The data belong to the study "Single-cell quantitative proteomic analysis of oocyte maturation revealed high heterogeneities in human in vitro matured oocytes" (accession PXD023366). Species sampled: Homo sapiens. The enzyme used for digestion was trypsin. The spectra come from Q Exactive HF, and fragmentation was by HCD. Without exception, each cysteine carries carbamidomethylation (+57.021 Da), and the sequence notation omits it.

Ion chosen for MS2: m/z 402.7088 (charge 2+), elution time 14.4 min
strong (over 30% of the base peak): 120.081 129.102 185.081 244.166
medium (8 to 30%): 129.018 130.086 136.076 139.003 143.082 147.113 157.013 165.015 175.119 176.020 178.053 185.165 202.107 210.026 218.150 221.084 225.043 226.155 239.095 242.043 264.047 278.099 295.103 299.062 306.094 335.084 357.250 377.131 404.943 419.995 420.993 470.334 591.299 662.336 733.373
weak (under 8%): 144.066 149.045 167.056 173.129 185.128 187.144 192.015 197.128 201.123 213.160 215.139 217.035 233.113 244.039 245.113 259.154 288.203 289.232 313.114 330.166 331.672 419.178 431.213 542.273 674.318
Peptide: AAAESDLK
How sure: very likely, 85%
Lower-ranked matches: AAEEEKK [long shot, 5%]
More than one sequence is compatible with the scan.
Mods: none
Chemical formula: C33H57N9O14
Theoretical neutral mass: 803.4025 Da
Error: +0.7 ppm
Explained intensity: 14%
Cleavages seen: 4 of 7
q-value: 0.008
Protein match: Dedicator of cytokinesis protein 2 (DOCK2, Q92608)
Residues: 1714-1721
Neutral mass: 803.403 Da
Order taken from the database: E4-L7
Peak annotations, taking the likeliest candidate: 147.113 [y1+], 591.299 [y5+], 662.336 [y6+], 331.672 [y6++], 733.373 [y7+], 143.082 [b2+], 129.102 [y1-H2O+], 130.086 [y1-NH3+]